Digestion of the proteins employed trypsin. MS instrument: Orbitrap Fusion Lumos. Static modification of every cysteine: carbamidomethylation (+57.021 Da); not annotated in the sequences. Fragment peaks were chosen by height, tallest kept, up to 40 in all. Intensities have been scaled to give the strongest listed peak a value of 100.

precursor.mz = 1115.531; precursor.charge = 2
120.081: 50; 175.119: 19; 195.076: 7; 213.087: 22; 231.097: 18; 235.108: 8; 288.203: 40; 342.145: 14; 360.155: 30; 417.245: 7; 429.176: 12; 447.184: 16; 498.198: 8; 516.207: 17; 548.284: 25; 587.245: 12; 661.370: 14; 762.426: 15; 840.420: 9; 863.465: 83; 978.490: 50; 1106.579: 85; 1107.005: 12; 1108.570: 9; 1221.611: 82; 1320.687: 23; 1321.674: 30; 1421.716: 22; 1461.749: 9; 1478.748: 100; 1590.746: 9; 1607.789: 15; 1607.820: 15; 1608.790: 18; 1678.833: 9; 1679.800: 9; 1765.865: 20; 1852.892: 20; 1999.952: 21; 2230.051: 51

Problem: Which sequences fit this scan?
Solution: ETFSSAEGTVDKDTTIMELR
Estimated probability: 99%

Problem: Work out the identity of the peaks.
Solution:
y(13): 1478.748
y(9): 1106.579
y(7): 863.465
y(10): 1221.611
prec: 2230.051
y(8): 978.490
F immonium: 120.081
y(2): 288.203
b(3)-H2O: 360.155
y(4): 548.284
y(11): 1320.687
y(12): 1421.716
b(2)-H2O: 213.087
y(18): 1999.952
y(16): 1765.865
y(17): 1852.892
y(1): 175.119
y(14) M+1: 1608.790
b(2): 231.097
b(4)-H2O: 447.184
y(14): 1607.789
y(5): 661.370
prec-NH3++: 1107.005
y(15): 1678.833
internal FS: 235.108
y(3): 417.245

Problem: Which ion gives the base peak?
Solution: The m/z 1478.748 peak is y(13), meaning the last 13 residues (GTVDKDTTIMELR), charge 1+.

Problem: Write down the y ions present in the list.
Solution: y1, y2, y3, y4, y5, y7, y8, y9, y10, y11, y12, y13, y14, y15, y16, y17 and y18.

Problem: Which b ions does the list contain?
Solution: b2.